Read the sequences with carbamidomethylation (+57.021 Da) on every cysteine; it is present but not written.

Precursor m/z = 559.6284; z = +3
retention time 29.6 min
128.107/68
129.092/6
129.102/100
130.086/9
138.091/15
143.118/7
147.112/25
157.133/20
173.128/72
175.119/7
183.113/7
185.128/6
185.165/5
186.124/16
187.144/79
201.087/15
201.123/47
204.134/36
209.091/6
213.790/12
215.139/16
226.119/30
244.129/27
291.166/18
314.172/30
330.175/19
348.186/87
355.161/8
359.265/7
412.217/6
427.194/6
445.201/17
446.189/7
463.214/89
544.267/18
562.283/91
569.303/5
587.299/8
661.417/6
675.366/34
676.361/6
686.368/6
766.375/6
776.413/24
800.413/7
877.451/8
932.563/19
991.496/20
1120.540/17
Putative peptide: VTIDKENTTIVDGSGK
Match probability: 0.99
Modifications: none
Calculated monoisotopic mass: 1675.8628 Da
Explained intensity: 74%
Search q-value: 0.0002
Residues the ladder does not order: V1-T2, I3-K5
Fragment matches:
- 129.102: y(1)-H2O
- 562.283: y(6)
- 463.214: y(5)
- 348.186: y(4)
- 187.144: int(TI-CO)
- 173.128: a(2)
- 201.123: b(2)
- 204.134: y(2)
- 675.366: y(7)
- 244.129: int(DK)
- 147.112: y(1)
- 776.413: y(8)
- 991.496: y(10)
- 330.175: y(4)-H2O
- 544.267: y(6)-H2O
- 291.166: y(3)
- 445.201: y(5)-H2O
- 1120.540: y(11)
- 186.124: y(2)-H2O
- 215.139: int(TI)
- 130.086: y(1)-NH3
- 183.113: b(2)-H2O
- 800.413: b(7)
- 446.189: y(5)-NH3
- 686.368: b(6)

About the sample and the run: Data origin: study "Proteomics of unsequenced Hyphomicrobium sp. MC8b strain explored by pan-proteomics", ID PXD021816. Derived from Hyphomicrobium sp. MC8b. Conditions of this sample: strain: MC8b; material: cells; medium: mineral minimal medium; time: exponential phase; genome: PRJEB40967. Digestion protease: trypsin. Instrument | Q Exactive HF.